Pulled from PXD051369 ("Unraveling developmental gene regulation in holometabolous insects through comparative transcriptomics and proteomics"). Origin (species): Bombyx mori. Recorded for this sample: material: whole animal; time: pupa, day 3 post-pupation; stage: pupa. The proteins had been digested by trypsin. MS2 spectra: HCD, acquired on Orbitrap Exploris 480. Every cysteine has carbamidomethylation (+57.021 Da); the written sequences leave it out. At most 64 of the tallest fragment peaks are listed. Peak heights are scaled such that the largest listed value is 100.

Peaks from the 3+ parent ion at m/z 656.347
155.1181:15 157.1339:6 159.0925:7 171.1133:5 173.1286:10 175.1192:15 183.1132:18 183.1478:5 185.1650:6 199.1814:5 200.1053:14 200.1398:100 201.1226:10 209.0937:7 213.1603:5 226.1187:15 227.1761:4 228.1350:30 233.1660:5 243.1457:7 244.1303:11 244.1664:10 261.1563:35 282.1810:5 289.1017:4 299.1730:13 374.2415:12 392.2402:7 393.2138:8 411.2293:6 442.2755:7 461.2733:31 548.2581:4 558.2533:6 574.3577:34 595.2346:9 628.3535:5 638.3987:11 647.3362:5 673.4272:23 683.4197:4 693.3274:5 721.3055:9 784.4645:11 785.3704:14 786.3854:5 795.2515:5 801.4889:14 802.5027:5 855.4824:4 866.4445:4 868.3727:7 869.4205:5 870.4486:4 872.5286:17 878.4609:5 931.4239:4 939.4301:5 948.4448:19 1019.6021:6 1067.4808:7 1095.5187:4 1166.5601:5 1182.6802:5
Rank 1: NIANKDEYFAQVLSINK 99%
Mods: none; Theoretical neutral mass: 1966.0160 Da; Matched intensity: 67%; Bond coverage: 11 of 16; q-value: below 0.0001; Precursor neutral mass: 1966.019 Da
Assigned peaks: {"261.1563": "y2", "374.2415": "y3", "461.2733": "y4", "574.3577": "y5", "673.4272": "y6", "801.4889": "y7", "872.5286": "y8", "1019.6021": "y9", "870.4486": "y15(2+)", "228.1350": "b2", "299.1730": "b3", "785.3704": "b7", "948.4448": "b8", "1095.5187": "b9", "548.2581": "b9(2+)", "1166.5601": "b10", "243.1457": "y2-H2O", "244.1303": "y2-NH3", "784.4645": "y7-NH3", "392.2402": "y7-H2O(2+)", "855.4824": "y8-NH3", "931.4239": "b8-NH3", "200.1398": "a2", "173.1286": "LS-CO internal", "183.1132": "LS-H2O internal", "185.1650": "VL-CO internal", "200.1053": "AQ internal", "201.1226": "LS internal", "213.1603": "VL internal"}